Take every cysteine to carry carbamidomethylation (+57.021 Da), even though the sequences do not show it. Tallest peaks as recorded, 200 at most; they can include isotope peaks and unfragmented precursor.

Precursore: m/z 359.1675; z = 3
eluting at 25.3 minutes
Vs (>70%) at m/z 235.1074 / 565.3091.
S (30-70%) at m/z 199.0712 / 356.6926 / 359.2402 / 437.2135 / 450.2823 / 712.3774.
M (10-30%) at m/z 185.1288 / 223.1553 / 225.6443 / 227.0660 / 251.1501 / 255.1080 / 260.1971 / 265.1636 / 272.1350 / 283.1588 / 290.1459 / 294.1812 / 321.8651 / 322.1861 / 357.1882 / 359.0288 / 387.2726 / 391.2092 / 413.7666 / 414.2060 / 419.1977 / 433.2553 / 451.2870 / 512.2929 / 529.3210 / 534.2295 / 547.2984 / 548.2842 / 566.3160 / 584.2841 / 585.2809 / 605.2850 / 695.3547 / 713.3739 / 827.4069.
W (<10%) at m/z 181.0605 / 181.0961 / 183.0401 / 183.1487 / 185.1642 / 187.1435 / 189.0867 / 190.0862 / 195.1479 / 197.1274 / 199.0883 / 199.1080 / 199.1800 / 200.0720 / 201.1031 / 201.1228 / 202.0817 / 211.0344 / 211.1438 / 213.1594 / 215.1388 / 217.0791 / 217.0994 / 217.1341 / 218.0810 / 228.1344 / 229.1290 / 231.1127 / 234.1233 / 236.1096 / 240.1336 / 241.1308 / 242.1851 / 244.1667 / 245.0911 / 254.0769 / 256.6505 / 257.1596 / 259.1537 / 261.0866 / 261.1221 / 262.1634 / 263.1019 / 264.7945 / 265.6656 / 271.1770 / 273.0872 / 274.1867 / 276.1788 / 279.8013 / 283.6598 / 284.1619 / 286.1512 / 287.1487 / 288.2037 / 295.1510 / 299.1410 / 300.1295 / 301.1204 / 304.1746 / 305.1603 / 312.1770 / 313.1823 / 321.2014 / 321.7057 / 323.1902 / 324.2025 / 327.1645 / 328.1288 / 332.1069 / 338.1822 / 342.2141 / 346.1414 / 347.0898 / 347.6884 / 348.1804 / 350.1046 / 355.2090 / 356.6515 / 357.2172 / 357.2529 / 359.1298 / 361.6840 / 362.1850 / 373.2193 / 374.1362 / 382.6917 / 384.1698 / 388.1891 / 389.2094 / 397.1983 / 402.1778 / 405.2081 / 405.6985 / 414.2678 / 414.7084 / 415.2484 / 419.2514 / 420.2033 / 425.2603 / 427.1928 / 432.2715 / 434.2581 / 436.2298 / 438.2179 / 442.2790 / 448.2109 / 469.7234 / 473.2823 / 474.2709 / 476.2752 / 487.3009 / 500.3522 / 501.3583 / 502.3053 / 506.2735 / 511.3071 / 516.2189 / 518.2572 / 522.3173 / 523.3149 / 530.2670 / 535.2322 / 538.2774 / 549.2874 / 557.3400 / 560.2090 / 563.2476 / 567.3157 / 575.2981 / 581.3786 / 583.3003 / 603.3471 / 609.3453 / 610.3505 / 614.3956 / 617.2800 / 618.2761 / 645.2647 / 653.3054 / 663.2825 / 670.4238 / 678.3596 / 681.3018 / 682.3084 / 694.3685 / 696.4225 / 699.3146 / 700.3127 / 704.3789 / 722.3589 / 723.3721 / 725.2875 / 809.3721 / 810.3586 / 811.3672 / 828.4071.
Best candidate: M(ox)TDFDRFK (high)
Modifications: oxidation on M1; Formula: C47H70N12O15S; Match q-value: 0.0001; Source protein: Large ribosomal subunit protein eL14 (RPL14, P50914); Position in protein: 104-111; Taxon: Homo sapiens; Residues the ladder does not order: M1-T2, F7-K8
Fragment annotation: y3-17(2+) at 217.1341; y3(2+) at 225.6443; y4(2+) at 283.1588; y4(2+) M+1 at 283.6598; y2 at 294.1812; y5-18(2+) at 347.6884; y5-17(2+) at 348.1804; y5(2+) at 356.6926; y6(2+) at 414.2060; y6(2+) M+1 at 414.7084; y3-18 at 432.2715; y3-17 at 433.2553; y3-17 M+1 at 434.2581; y3 at 450.2823; y3 M+1 at 451.2870; internal-DFDR at 534.2295; internal-DFDR M+1 at 535.2322; y4-18 at 547.2984; y4-17 at 548.2842; y4-17 M+1 at 549.2874; y4 at 565.3091; y4 M+1 at 566.3160; y4 M+2 at 567.3157; y5-18 at 694.3685; y5-17 at 695.3547; y5 at 712.3774; y6 at 827.4069; y6 M+1 at 828.4071

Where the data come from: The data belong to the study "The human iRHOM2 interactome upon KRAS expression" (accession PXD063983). Origin (species): Homo sapiens. The sample: material: cells (anti-HA immunoprecipitate); genotype: HA-iRhom2 wild type; treatment: GFP control; medium: DMEM high glucose with 10% FBS; extract: anti-HA pull-down, on-bead tryptic digest. The protein sample was treated with trypsin for digestion. Instrument: Q Exactive (fragmentation by HCD).